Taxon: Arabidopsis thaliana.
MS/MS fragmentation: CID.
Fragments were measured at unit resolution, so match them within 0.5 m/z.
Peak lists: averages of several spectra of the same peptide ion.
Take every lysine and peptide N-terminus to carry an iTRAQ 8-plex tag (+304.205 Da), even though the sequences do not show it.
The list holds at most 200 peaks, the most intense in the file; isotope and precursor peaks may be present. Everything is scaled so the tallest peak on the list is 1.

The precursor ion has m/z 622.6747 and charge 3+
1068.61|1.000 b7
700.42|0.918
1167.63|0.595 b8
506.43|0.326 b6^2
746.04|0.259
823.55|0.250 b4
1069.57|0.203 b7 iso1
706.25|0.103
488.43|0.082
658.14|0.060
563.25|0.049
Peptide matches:
* ILYEMGGVPENIAR | weak